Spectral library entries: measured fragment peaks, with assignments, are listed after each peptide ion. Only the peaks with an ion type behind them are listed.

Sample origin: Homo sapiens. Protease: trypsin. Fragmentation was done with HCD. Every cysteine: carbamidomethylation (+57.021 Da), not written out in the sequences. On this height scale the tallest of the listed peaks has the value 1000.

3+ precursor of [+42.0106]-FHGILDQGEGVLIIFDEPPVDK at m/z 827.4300
-----
555.314	1000 y(5)
946.453	598 y(8)
1096.507	571 b(10)
1195.576	492 b(11)
1059.538	453 y(9)
1308.657	403 b(12)
799.383	294 y(7)
199.181	240 internal-IL-CO
201.122	236 internal-LD-CO
1060.523	198 b(19)^2+
1039.476	194 b(9)
684.351	172 y(6)
227.175	153 internal-IL
1177.558	151 b(11)-H2O
409.204	148 internal-PPVD
537.299	143 y(5)-H2O
1172.602	130 y(10)
229.118	120 internal-LD
548.751	83 b(10)^2+
1290.637	81 b(12)-H2O
1421.730	80 b(13)
262.138	79 y(2)
666.342	77 y(6)-H2O
725.353	76 b(6)
1078.491	74 b(10)-H2O
458.257	71 y(4)
853.413	66 b(7)
427.219	63 b(7)^2+
-----
Conf.: almost certain

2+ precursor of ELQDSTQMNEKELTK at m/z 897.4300
-----
888.433	1000 precursor-H2O^2+
992.512	513 y(8)
1423.681	502 y(12)
767.861	467 y(13)-NH3^2+
776.373	417 y(13)^2+
248.161	413 y(2)
861.473	406 y(7)
1308.654	406 y(11)
353.183	395 b(3)-H2O
215.140	383 a(2)
1221.617	362 y(10)
468.211	281 b(4)-H2O
1120.573	270 y(9)
654.830	265 y(11)^2+
490.289	252 y(4)
244.094	251 internal-QD
767.366	242 y(13)-H2O^2+
361.246	230 y(3)
618.384	227 y(5)
147.113	219 y(1)
832.919	213 y(14)^2+
712.346	200 y(12)^2+
129.103	190 y(1)-H2O
225.124	184 b(2)-H2O
747.423	141 y(6)
555.243	125 b(5)-H2O
243.134	121 b(2)
371.194	118 b(3)
1546.712	115 b(13)
130.087	104 y(1)-NH3
486.221	102 b(4)
242.151	99 internal-LQ
472.275	93 y(4)-H2O
1405.661	85 y(12)-H2O
1551.747	82 y(13)
1415.621	74 b(12)-H2O
824.406	70 y(14)-NH3^2+
1433.628	69 b(12)
331.126	68 internal-QDS
230.150	63 y(2)-H2O
1102.557	62 y(9)-H2O
784.354	59 b(7)-H2O
802.357	59 b(7)
-----
Conf.: highly likely

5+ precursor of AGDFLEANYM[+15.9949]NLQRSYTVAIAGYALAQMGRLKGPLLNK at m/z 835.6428
-----
915.526	1000 y(17)^2+
951.044	745 y(18)^2+
244.093	292 b(3)
805.483	289 y(15)^2+
1007.587	276 y(19)^2+
1043.105	274 y(20)^2+
136.076	267 imm. Y
363.167	259 a(4)
769.964	259 y(14)^2+
713.422	229 y(13)^2+
120.081	205 imm. F
887.013	190 y(16)^2+
641.399	177 y(6)
986.950	153 b(17)-H2O^2+
476.251	141 a(5)
391.161	129 b(4)
504.245	122 b(5)
1093.140	116 y(21)^2+ iso1
995.953	106 b(17)^2+
261.159	103 y(2)
292.129	88 internal-AGY
1143.166	87 y(22)^2+
1036.984	81 b(18)-H2O^2+ iso1
1081.506	78 b(19)^2+ iso1
907.019	77 y(17)-NH3^2+
1092.640	77 y(21)^2+
633.287	77 b(6)
157.134	76 internal-AI-CO
235.108	70 internal-YA
215.140	65 internal-LE-CO
185.129	63 internal-AI
129.066	57 b(2)
677.904	51 y(12)^2+
704.326	49 b(7)
942.536	49 y(18)-NH3^2+
1036.484	49 b(18)-H2O^2+
1016.243	49 y(28)^3+
1081.014	49 b(19)^2+
820.375	48 b(14)^2+
320.124	46 internal-GDF
634.366	45 y(18)^3+
1354.802	44 y(12)
936.426	44 b(16)-H2O^2+
1072.001	43 b(19)-H2O^2+
243.135	42 internal-LE
1065.253	39 y(29)^3+
854.891	39 b(15)-H2O^2+
1095.697	38 y(10)
263.103	38 internal-DF
-----
Conf.: almost certain

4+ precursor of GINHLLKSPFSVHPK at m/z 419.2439
-----
143.119	1000 a(2)
129.103	761 y(1)-H2O
244.167	735 y(2)
110.072	550 imm. H
252.110	507 internal-NH
567.328	498 y(5)
365.195	400 internal-INH
324.168	367 internal-SVH
120.082	344 imm. F
217.134	291 internal-PF-CO
535.301	269 b(5)
648.384	230 b(6)
714.398	218 y(6)
235.121	209 internal-HP
306.158	207 internal-SVH-H2O
381.226	206 y(3)
478.278	202 internal-INHL
226.156	195 y(2)-H2O
811.451	180 y(7)
171.114	161 b(2)
406.229	161 y(7)^2+
147.114	158 y(1)
471.236	131 internal-FSVH
480.295	124 y(4)
157.098	122 internal-SP-CO
422.216	117 b(4)
130.087	116 y(1)-NH3
363.216	104 y(3)-H2O
251.152	100 internal-HL
314.150	98 internal-SPF-H2O
245.129	95 internal-PF
568.292	95 internal-PFSVH
332.161	84 internal-SPF
394.222	44 a(4)
237.136	44 internal-VH
432.262	43 b(8)^2+
507.304	40 a(5)
618.359	39 y(11)-NH3^2+
224.115	38 internal-NH-CO
518.272	36 b(5)-NH3
185.093	34 internal-SP
-----
Conf.: almost certain